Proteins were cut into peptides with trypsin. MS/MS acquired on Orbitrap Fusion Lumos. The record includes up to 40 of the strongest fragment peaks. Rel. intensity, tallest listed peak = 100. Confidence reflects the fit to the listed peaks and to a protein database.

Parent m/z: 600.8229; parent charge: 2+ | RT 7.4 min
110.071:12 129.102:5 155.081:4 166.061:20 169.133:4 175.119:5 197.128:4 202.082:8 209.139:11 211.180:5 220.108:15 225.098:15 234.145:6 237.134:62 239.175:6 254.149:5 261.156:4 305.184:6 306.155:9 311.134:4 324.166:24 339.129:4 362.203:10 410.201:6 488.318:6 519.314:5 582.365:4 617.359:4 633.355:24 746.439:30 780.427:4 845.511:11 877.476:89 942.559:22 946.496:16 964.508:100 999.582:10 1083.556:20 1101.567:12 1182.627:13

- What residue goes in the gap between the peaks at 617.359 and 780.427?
  Gap: 163.068 | Match: tyrosine (Y) | Residue mass: 163.063

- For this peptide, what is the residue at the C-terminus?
  Arginine (R).

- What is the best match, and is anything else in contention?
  {"VHSPYEISIR": "99%"}

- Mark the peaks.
  964.51 y8, 877.48 y7, 237.13 b2, 324.17 b3, 1083.56 y9-18, 946.50 y8-18, 225.10 internal HS, 110.07 immonium H, 1101.57 y9, 209.14 a2, 306.16 b3-18, 488.32 y4, 175.12 y1, 780.43 y6, 617.36 y5

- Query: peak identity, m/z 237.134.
  For m/z 237.134, the assignment is b2: the first 2 residues (VH), charge 1+.

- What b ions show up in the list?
  b2 and b3.

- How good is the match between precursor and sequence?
  Calculation gives m/z 600.8222, hence an error of +1.1 ppm.